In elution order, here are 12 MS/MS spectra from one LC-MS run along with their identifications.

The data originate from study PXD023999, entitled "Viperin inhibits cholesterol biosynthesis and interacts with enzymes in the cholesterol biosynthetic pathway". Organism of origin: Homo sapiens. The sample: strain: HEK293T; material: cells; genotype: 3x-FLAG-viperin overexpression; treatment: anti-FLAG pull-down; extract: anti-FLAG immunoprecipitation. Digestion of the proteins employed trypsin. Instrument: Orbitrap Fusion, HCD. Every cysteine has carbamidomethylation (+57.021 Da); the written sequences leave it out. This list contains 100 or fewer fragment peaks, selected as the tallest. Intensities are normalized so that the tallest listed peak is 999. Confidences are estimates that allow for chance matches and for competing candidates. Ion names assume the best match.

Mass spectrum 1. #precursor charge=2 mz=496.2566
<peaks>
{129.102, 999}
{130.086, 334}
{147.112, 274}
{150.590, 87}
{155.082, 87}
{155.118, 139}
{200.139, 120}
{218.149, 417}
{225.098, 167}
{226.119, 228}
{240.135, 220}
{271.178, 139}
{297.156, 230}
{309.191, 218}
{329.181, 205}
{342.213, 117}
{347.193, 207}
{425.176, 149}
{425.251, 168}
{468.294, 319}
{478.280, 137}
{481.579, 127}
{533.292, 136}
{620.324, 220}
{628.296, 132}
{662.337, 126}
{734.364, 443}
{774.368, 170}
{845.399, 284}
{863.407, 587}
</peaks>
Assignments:
| m/z | ion |
|---|---|
| 129.102 | y1-H2O |
| 130.086 | y1-NH3 |
| 147.112 | y1 |
| 200.139 | y2-H2O |
| 218.149 | y2 |
| 240.135 | b2-H2O |
| 329.181 | y3-H2O |
| 347.193 | y3 |
| 533.292 | y5 |
| 620.324 | y6 |
| 628.296 | b6-NH3 |
| 734.364 | y7 |
| 774.368 | b7 |
| 845.399 | b8 |
| 863.407 | y8 |
Best match: KENSSVEAK (secure, 99%)
Intensity explained: 66% | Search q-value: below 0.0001 | Precursor neutral mass: 990.499 Da | Residues whose order the peaks leave open: S5-V6

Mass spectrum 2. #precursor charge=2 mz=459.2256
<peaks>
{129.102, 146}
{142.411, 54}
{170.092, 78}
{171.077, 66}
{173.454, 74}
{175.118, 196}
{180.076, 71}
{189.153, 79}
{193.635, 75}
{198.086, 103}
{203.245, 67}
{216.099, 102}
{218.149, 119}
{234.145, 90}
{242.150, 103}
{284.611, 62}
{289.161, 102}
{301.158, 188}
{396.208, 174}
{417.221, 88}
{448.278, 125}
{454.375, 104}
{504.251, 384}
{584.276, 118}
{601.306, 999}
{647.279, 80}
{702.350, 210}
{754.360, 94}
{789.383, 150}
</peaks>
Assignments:
| m/z | ion |
|---|---|
| 175.118 | y1 |
| 198.086 | b2-H2O |
| 216.099 | b2 |
| 289.161 | y2 |
| 301.158 | y5 2+ |
| 417.221 | y3 |
| 504.251 | y4 |
| 584.276 | y5-NH3 |
| 601.306 | y5 |
| 702.350 | y6 |
| 789.383 | y7 |
Best match: QSTPSQNR (secure, 99%)
Intensity explained: 61% | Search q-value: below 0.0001 | Precursor neutral mass: 916.437 Da | Residues whose order the peaks leave open: none

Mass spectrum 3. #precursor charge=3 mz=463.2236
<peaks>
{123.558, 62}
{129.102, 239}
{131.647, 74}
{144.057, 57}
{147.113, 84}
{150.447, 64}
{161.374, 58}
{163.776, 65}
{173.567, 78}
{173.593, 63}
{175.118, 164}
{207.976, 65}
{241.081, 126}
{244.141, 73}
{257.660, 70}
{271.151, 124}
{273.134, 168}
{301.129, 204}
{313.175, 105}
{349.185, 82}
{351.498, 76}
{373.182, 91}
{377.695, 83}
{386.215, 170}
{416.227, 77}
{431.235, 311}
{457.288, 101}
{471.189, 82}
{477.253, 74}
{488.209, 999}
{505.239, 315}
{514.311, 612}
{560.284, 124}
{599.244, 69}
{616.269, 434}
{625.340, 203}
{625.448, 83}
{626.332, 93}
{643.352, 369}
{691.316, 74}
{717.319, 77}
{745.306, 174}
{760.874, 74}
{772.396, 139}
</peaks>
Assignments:
| m/z | ion |
|---|---|
| 129.102 | y1-H2O |
| 147.113 | y1 |
| 244.141 | b2 |
| 257.660 | y5 2+ |
| 271.151 | int GGR |
| 313.175 | y6-H2O 2+ |
| 373.182 | b3 |
| 377.695 | y7-H2O 2+ |
| 457.288 | y4 |
| 471.189 | b4-NH3 |
| 488.209 | b4 |
| 514.311 | y5 |
| 599.244 | b5-NH3 |
| 616.269 | b5 |
| 625.340 | y6-H2O |
| 626.332 | y6-NH3 |
| 643.352 | y6 |
| 717.319 | a6 |
| 745.306 | b6 |
| 772.396 | y7 |
Best match: RSEDQEEGGRPK (secure, 99%)
Intensity explained: 61% | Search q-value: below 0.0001 | Precursor neutral mass: 1386.649 Da | Residues whose order the peaks leave open: R1-S2, G9-P11

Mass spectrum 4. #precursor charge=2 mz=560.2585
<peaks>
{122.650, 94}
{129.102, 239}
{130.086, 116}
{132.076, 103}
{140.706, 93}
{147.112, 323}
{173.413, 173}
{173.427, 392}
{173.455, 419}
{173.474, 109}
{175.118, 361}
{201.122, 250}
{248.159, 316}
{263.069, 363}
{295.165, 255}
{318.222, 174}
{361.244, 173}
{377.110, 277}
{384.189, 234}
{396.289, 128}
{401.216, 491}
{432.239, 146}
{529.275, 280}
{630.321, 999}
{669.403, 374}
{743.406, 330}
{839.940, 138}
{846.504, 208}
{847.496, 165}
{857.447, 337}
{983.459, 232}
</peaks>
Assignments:
| m/z | ion |
|---|---|
| 175.118 | y1 |
| 263.069 | b2 |
| 377.110 | b3 |
| 384.189 | y3-NH3 |
| 401.216 | y3 |
| 529.275 | y4 |
| 630.321 | y5 |
| 743.406 | y6 |
| 857.447 | y7 |
Best match: M(+15.99)DNITQPER (secure, 99%)
Intensity explained: 44% | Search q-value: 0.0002 | Precursor neutral mass: 1118.502 Da | Residues whose order the peaks leave open: M1-D2, P7-E8

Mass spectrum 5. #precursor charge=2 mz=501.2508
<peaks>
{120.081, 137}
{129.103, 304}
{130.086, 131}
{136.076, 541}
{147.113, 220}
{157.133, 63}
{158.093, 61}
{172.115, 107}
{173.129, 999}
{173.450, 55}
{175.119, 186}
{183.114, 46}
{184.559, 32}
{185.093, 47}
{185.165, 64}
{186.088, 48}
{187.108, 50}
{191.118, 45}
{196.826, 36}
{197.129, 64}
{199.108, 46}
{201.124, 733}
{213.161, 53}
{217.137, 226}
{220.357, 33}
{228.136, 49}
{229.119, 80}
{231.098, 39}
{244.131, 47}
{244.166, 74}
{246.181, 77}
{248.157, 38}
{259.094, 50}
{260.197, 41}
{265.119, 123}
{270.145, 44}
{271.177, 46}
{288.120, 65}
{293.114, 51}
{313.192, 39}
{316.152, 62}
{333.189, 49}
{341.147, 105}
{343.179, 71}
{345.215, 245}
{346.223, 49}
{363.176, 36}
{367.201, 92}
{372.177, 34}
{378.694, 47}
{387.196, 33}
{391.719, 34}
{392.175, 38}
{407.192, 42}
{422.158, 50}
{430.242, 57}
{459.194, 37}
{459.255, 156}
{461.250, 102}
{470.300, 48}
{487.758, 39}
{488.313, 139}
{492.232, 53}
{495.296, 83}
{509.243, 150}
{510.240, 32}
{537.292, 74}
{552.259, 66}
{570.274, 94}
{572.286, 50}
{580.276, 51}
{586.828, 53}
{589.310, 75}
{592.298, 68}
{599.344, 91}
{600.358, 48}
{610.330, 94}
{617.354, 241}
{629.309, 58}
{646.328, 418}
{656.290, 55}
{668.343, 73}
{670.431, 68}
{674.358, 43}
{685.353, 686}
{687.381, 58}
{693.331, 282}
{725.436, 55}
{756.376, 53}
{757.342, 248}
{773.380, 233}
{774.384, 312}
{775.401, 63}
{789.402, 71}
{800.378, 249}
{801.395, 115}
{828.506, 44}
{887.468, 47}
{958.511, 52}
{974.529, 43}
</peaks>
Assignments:
| m/z | ion |
|---|---|
| 129.103 | y1-H2O |
| 130.086 | y1-NH3 |
| 136.076 | immonium Y |
| 147.113 | y1 |
| 187.108 | y2-NH3 |
| 201.124 | a2 |
| 229.119 | b2 |
| 367.201 | y3 |
| 387.196 | y6 2+ |
| 392.175 | b3 |
| 407.192 | int YDK |
| 495.296 | y4 |
| 592.298 | y5-H2O |
| 610.330 | y5 |
| 773.380 | y6 |
Best match: DIYDKYGK (probable, 95%)
Intensity explained: 24% | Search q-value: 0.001 | Precursor neutral mass: 1000.487 Da | Residues whose order the peaks leave open: D1-I2, Y6-G7

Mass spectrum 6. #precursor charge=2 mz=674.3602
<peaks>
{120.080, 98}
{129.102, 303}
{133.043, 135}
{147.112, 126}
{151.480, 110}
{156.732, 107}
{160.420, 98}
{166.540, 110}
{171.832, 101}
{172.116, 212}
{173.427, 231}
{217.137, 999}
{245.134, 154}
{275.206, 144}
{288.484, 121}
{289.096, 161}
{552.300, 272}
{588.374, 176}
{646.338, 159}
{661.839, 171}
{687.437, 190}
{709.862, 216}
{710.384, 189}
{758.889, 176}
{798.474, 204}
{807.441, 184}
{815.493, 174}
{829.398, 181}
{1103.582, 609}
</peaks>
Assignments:
| m/z | ion |
|---|---|
| 129.102 | y1-H2O |
| 133.043 | immonium C(cam) |
| 147.112 | y1 |
| 217.137 | a2 |
| 245.134 | b2 |
| 275.206 | y2 |
| 289.096 | int CQ |
| 552.300 | y9 2+ |
| 588.374 | y5 |
| 687.437 | y6 |
| 798.474 | y7-NH3 |
| 815.493 | y7 |
| 1103.582 | y9 |
Best match: MICQQVEAIKK (secure, 99%)
Intensity explained: 60% | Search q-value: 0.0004 | Precursor neutral mass: 1346.706 Da | Residues whose order the peaks leave open: M1-I2, C3-Q4, E7-I9

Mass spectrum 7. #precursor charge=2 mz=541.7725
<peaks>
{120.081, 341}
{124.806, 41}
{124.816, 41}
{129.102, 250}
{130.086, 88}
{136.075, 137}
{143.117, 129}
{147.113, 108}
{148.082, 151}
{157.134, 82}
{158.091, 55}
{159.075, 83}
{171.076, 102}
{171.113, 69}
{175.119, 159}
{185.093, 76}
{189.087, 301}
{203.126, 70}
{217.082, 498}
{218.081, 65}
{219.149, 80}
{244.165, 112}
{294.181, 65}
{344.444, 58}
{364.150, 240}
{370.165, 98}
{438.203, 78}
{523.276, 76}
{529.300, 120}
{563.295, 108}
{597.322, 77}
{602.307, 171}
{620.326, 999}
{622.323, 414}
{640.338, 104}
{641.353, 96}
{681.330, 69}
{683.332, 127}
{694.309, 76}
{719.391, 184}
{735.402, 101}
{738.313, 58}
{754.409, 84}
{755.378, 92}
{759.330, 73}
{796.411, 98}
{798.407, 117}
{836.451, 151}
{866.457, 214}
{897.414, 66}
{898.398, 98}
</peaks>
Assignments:
| m/z | ion |
|---|---|
| 120.081 | immonium F |
| 129.102 | y1-H2O |
| 130.086 | y1-NH3 |
| 147.113 | y1 |
| 185.093 | int PS |
| 189.087 | a2 |
| 217.082 | b2 |
| 364.150 | b3 |
| 523.276 | y5 |
| 602.307 | y6-H2O |
| 620.326 | y6 |
| 719.391 | y7 |
| 866.457 | y8 |
Best match: SEFVPSTSTK (secure, 99%)
Intensity explained: 48% | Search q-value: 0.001 | Precursor neutral mass: 1081.530 Da | Residues whose order the peaks leave open: S1-E2, S6-T9

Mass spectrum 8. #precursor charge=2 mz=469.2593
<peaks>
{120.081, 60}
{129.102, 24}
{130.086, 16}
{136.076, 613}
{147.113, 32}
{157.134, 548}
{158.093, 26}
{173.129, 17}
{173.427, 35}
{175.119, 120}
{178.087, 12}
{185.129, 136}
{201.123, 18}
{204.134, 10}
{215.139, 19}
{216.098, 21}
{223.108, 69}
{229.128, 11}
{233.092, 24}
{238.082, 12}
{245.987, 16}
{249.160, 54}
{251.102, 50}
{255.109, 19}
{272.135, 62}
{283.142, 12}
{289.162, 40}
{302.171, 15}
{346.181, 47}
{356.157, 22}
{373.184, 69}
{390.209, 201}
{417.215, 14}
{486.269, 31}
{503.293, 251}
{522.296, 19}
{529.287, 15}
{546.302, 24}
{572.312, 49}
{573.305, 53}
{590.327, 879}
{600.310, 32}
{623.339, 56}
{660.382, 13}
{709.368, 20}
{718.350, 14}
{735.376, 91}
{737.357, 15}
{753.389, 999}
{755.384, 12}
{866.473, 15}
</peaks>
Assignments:
| m/z | ion |
|---|---|
| 136.076 | immonium Y |
| 157.134 | a2 |
| 158.093 | y1-NH3 |
| 173.129 | int SL-CO |
| 175.119 | y1 |
| 185.129 | b2 |
| 201.123 | int SL |
| 215.139 | int LT |
| 216.098 | int TN |
| 223.108 | int YS-CO |
| 233.092 | int YS-H2O |
| 251.102 | int YS |
| 272.135 | y2-NH3 |
| 289.162 | y2 |
| 302.171 | int SLT |
| 373.184 | y3-NH3 |
| 390.209 | y3 |
| 417.215 | b4-H2O |
| 486.269 | y4-NH3 |
| 503.293 | y4 |
| 572.312 | y5-H2O |
| 573.305 | y5-NH3 |
| 590.327 | y5 |
| 735.376 | y6-H2O |
| 753.389 | y6 |
| 866.473 | y7 |
Best match: ALYSLTNR (secure, 99%)
Intensity explained: 88% | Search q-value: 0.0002 | Precursor neutral mass: 936.504 Da | Residues whose order the peaks leave open: none

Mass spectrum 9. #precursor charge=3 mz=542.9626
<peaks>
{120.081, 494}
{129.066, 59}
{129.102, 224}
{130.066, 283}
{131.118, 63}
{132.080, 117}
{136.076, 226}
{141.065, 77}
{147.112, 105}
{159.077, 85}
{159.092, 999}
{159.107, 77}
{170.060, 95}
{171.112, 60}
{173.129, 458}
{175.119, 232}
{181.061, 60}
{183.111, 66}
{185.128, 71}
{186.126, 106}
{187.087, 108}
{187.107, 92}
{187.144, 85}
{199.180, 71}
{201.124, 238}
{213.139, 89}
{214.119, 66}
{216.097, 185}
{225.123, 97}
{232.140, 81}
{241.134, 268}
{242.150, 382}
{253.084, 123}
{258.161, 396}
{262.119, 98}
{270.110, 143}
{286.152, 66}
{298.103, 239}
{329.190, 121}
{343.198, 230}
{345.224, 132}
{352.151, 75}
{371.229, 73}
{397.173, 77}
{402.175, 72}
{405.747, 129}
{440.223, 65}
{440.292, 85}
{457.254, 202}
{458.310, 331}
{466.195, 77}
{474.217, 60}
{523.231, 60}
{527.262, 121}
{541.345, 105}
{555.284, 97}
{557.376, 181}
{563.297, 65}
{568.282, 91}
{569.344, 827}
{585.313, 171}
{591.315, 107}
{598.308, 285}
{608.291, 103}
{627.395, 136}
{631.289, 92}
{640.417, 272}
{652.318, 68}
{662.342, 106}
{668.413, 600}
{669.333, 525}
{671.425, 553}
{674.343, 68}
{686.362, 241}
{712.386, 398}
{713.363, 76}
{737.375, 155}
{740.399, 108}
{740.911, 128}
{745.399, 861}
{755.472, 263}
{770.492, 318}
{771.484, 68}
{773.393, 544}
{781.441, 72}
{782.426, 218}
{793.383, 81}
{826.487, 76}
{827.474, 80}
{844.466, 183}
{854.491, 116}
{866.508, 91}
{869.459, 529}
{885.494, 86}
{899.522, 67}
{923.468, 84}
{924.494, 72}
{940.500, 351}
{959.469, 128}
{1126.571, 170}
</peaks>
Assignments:
| m/z | ion |
|---|---|
| 159.092 | immonium W |
| 175.119 | y1 |
| 329.190 | y3 |
| 440.223 | y4-NH3 |
| 457.254 | y4 |
| 541.345 | a5 |
| 568.282 | y5-NH3 |
| 569.344 | b5 |
| 585.313 | y5 |
| 640.417 | a6 |
| 668.413 | b6 |
| 669.333 | y6-NH3 |
| 686.362 | y6 |
| 773.393 | y7 |
| 854.491 | b7 |
| 924.494 | b8-NH3 |
| 959.469 | y8 |
Best match: RGILEVWSTQQGPR (secure, 99%)
Intensity explained: 28% | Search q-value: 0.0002 | Precursor neutral mass: 1625.866 Da | Residues whose order the peaks leave open: R1-E5, G12-P13

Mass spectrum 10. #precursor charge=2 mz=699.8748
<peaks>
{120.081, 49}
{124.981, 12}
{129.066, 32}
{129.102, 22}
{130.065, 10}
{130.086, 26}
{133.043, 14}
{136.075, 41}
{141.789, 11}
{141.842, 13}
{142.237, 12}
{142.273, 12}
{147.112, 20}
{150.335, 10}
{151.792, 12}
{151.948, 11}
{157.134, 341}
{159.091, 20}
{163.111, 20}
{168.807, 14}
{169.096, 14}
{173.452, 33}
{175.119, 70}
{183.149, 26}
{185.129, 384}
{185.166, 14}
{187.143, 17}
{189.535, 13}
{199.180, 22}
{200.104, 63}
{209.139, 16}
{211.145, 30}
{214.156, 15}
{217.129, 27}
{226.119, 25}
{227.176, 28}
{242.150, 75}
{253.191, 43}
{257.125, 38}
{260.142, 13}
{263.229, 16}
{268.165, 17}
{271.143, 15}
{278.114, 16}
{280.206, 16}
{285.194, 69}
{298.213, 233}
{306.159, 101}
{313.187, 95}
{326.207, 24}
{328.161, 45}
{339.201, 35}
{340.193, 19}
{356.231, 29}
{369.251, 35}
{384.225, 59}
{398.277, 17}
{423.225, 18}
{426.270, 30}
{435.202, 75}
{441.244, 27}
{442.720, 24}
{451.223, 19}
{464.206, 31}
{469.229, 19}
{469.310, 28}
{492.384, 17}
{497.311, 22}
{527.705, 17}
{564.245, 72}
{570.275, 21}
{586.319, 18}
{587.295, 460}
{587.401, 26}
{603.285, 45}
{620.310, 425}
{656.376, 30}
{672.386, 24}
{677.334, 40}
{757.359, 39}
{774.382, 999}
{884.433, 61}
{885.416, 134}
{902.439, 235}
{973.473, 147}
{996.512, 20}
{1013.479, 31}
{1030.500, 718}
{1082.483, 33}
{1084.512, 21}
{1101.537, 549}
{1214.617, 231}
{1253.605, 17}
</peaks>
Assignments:
| m/z | ion |
|---|---|
| 129.066 | int AG |
| 157.134 | a2 |
| 175.119 | y1 |
| 183.149 | int PI-CO |
| 185.129 | b2 |
| 199.180 | int IL-CO |
| 200.104 | int AQ |
| 211.145 | int PI |
| 226.119 | int QP |
| 227.176 | int IL |
| 242.150 | int LAG |
| 257.125 | int GAQ |
| 280.206 | b3-H2O |
| 298.213 | b3 |
| 306.159 | y2 |
| 313.187 | int LAGA |
| 328.161 | int AGAQ |
| 339.201 | int QPI |
| 369.251 | b4 |
| 398.277 | a5 |
| 426.270 | b5 |
| 435.202 | y3 |
| 442.720 | y7-H2O 2+ |
| 469.229 | int PIEE |
| 469.310 | a6 |
| 497.311 | b6 |
| 564.245 | y4 |
| 677.334 | y5 |
| 757.359 | y6-NH3 |
| 774.382 | y6 |
| 884.433 | y7-H2O |
| 885.416 | y7-NH3 |
| 902.439 | y7 |
| 973.473 | y8 |
| 1013.479 | y9-NH3 |
| 1030.500 | y9 |
| 1084.512 | y10-NH3 |
| 1101.537 | y10 |
| 1214.617 | y11 |
Best match: AILAGAQPIEEMR (secure, 99%)
Intensity explained: 72% | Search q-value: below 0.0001 | Precursor neutral mass: 1397.735 Da | Residues whose order the peaks leave open: A1-I2

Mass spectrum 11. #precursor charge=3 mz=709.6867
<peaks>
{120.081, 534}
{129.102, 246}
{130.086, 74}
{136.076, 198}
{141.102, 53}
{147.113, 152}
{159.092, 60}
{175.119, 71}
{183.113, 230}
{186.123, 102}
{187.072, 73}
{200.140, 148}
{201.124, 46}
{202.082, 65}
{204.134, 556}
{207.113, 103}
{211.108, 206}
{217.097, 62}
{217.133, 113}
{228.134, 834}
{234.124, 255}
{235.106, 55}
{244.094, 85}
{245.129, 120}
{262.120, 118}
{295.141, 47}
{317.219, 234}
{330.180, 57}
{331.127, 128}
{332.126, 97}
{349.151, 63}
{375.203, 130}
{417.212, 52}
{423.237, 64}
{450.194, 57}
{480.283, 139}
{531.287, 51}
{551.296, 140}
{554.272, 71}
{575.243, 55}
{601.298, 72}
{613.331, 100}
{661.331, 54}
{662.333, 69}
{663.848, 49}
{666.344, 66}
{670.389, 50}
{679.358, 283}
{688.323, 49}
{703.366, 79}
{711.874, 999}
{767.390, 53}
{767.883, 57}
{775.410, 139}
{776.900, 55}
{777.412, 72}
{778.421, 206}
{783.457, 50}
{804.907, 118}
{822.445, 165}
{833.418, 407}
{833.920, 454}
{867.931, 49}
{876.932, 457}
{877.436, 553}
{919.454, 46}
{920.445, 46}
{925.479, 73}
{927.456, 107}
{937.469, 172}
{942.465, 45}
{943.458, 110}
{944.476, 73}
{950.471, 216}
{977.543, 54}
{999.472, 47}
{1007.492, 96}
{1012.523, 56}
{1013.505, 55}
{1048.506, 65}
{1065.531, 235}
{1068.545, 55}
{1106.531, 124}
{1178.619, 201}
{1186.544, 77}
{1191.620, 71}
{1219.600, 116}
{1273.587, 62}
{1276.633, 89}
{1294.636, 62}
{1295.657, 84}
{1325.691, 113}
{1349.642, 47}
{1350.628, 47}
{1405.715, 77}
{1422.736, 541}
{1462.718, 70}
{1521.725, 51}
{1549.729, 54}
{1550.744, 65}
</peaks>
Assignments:
| m/z | ion |
|---|---|
| 120.081 | immonium F |
| 129.102 | y1-H2O |
| 130.086 | y1-NH3 |
| 136.076 | immonium Y |
| 147.113 | y1 |
| 186.123 | y2-H2O |
| 187.072 | int GE |
| 200.140 | a2 |
| 202.082 | int SGG |
| 204.134 | y2 |
| 207.113 | int FS-CO |
| 211.108 | b2-NH3 |
| 217.097 | int FS-H2O |
| 217.133 | int PF-CO |
| 228.134 | b2 |
| 234.124 | int NF-CO |
| 235.106 | int FS |
| 244.094 | int QD |
| 245.129 | int PF |
| 262.120 | int NF |
| 317.219 | y3 |
| 331.127 | int SGGE |
| 349.151 | int NFS |
| 375.203 | b3 |
| 480.283 | y4 |
| 601.298 | int PFLQD |
| 666.344 | y6 |
| 703.366 | y12-NH3 2+ |
| 711.874 | y12 2+ |
| 767.390 | y13-H2O 2+ |
| 767.883 | y13-NH3 2+ |
| 804.907 | y14 2+ |
| 822.445 | y7 |
| 833.418 | y15 2+ |
| 833.920 | y15 2+ iso1 |
| 867.931 | y16-H2O 2+ |
| 876.932 | y16 2+ |
| 877.436 | y16 2+ iso1 |
| 919.454 | y8-H2O |
| 920.445 | y8-NH3 |
| 937.469 | y8 |
| 950.471 | y17 2+ |
| 1007.492 | y18 2+ |
| 1048.506 | y9-NH3 |
| 1065.531 | y9 |
| 1178.619 | y10 |
| 1325.691 | y11 |
| 1405.715 | y12-NH3 |
| 1422.736 | y12 |
Best match: INFSGGEPFLQDRGEYLGK (secure, 99%)
Intensity explained: 72% | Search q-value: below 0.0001 | Precursor neutral mass: 2126.038 Da | Residues whose order the peaks leave open: G6-E7, G14-E15

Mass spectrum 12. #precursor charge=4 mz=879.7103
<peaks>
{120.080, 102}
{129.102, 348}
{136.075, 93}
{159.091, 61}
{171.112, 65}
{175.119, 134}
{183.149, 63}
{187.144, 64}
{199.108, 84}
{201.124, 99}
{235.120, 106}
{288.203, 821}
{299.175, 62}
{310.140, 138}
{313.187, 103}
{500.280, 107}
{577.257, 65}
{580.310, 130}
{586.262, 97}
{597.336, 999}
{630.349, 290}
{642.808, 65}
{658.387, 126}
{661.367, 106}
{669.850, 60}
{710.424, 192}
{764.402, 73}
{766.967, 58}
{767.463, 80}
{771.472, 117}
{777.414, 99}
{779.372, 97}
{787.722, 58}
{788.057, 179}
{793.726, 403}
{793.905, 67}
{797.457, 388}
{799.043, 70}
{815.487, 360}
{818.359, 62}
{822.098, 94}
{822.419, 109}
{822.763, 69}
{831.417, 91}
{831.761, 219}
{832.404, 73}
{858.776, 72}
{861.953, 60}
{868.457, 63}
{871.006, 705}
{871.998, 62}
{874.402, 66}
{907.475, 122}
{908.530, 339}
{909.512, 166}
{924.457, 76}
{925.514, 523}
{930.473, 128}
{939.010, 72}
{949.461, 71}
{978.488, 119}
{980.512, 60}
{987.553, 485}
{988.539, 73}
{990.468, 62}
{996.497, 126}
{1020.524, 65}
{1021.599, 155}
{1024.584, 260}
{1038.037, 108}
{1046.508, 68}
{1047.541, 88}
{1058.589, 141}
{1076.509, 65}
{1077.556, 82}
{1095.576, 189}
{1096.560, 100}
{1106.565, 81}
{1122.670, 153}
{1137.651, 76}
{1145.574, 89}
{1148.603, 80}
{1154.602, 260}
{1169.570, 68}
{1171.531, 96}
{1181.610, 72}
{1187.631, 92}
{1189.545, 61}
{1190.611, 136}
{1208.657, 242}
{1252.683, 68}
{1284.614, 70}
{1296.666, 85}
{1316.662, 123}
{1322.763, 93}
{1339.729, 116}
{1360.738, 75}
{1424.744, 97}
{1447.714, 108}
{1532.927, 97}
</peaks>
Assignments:
| m/z | ion |
|---|---|
| 120.080 | immonium F |
| 136.075 | immonium Y |
| 175.119 | y1 |
| 201.124 | int LS |
| 235.120 | int PH |
| 288.203 | y2 |
| 299.175 | y5 2+ |
| 310.140 | int PPD |
| 500.280 | y4 |
| 580.310 | y5-NH3 |
| 597.336 | y5 |
| 661.367 | y12-H2O 2+ |
| 710.424 | y6 |
| 793.726 | b22 3+ |
| 797.457 | y7 |
| 831.417 | b23 3+ |
| 868.457 | y15-NH3 2+ |
| 925.514 | y8 |
| 930.473 | b18-NH3 2+ |
| 939.010 | b18 2+ |
| 978.488 | b10-H2O |
| 996.497 | b10 |
| 1020.524 | b19 2+ |
| 1024.584 | y9 |
| 1077.556 | b11-H2O |
| 1095.576 | b11 |
| 1137.651 | y10 |
| 1145.574 | y20-H2O 2+ |
| 1154.602 | y20 2+ |
| 1208.657 | b12 |
| 1252.683 | y11 |
| 1339.729 | y12 |
| 1424.744 | b14-H2O |
Best match: KTLSGFSSTSVLPHTGYIYHSDIVQSLPPDLR (secure, 99%)
Intensity explained: 45% | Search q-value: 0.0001 | Precursor neutral mass: 3514.812 Da | Residues whose order the peaks leave open: K1-S10, P13-I18, P29-D30
Likely co-fragmented peptide: EPPLSLTIHLTSPVVR (2+, m/z 880.01): y6 658.387, y7 771.472, y8 908.530, y10 1122.670, y14 1532.927